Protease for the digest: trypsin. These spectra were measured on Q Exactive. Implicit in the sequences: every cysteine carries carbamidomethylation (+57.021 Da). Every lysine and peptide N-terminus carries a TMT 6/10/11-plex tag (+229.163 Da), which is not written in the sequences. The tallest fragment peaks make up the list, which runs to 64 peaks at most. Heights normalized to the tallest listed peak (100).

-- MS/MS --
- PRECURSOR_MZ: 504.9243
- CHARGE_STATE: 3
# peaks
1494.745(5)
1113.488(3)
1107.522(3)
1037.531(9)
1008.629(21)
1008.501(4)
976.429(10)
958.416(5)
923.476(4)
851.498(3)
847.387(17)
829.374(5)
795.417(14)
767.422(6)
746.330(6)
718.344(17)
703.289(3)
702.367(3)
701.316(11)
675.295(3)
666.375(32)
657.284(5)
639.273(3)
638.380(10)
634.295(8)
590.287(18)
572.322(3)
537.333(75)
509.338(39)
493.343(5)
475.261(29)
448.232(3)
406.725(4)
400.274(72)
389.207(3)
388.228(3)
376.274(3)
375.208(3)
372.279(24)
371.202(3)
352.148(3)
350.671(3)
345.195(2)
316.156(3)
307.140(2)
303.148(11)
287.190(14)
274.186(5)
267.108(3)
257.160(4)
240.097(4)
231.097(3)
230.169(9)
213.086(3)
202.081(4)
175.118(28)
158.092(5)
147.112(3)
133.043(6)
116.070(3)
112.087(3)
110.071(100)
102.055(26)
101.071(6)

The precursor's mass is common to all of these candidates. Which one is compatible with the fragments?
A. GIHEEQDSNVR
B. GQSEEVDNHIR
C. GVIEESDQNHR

A. In terms of matched b and y ions, the counts are 15 for A, 2 for B and 2 for C.

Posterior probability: 99%
Ions assigned: immonium Q at 101.071 | immonium E at 102.055 | immonium H at 110.071 | immonium R-NH3 at 112.087 | y1-NH3+ at 158.092 | y1+ at 175.118 | internal-SN at 202.081 | cleaved tag at 230.169 | y2-NH3+ at 257.160 | internal-HE at 267.108 | y2+ at 274.186 | b1+ at 287.190 | y6-H2O++ at 350.671 | y3-NH3+ at 371.202 | a2+ at 372.279 | y3+ at 388.228 | b5-H2O++ at 389.207 | b2+ at 400.274 | y4+ at 475.261 | a3+ at 509.338 | b3+ at 537.333 | y5+ at 590.287 | a4+ at 638.380 | b4+ at 666.375 | y6-NH3+ at 701.316 | y6+ at 718.344 | a5+ at 767.422 | b5+ at 795.417 | y7-H2O+ at 829.374 | y7+ at 847.387 | b6+ at 923.476 | y8-H2O+ at 958.416 | y8+ at 976.429 | b8-H2O+ at 1107.522 | y9+ at 1113.488